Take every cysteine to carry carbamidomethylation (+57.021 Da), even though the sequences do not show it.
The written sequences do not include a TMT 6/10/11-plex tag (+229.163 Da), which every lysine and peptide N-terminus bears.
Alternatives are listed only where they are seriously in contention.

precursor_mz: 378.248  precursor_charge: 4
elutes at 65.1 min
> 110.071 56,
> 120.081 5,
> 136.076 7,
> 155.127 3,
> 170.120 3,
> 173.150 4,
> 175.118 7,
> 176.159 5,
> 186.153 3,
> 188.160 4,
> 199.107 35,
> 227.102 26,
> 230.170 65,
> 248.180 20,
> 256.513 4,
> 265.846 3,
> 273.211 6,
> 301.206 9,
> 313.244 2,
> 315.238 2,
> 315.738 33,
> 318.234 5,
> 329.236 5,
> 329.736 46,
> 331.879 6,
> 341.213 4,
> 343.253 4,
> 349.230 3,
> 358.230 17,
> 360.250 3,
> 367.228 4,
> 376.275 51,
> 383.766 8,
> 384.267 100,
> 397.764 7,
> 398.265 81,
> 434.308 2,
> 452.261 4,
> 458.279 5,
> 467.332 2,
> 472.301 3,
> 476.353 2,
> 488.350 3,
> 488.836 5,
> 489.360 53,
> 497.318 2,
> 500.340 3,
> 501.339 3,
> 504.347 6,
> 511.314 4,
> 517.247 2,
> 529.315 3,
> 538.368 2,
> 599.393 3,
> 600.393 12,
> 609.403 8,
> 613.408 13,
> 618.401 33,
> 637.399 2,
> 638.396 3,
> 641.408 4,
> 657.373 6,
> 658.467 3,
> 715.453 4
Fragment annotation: 376.275 [y1 +K], 489.360 [y2 +L], 618.401 [y3 +E], 715.453 [y4 +P], 358.230 [y4++], 301.206 [b1 +A], 658.467 [b2 +K], 329.736 [b2++], 398.265 [b3++ +H], 265.846 [b3+++], 511.314 [b5++ +PE], 341.213 [b5+++], 600.393 [y3-H2O], 273.211 [a1], 199.107 [int(PE-CO)], 227.102 [int(PE)], 110.071 [imm H], 230.170 [tag ion]
Shortlist:
1. AKHPELK | 99%
Formula: C61[13C]12H123N14[15N]3O16
Monoisotopic mass: 1508.9647 Da
Observed mass: 1508.963 Da
Cleavage: one end was not made by the enzyme
Order not fixed by the main ion series: none

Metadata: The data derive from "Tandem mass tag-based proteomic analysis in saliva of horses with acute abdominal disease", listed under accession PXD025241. Origin (species): Equus caballus. Experimental condition: material: saliva; mixed conditions: acute abdominal disease and healthy horses with pooled internal standard. Proteins were subjected to digestion with trypsin. Spectrometer: Q Exactive Plus.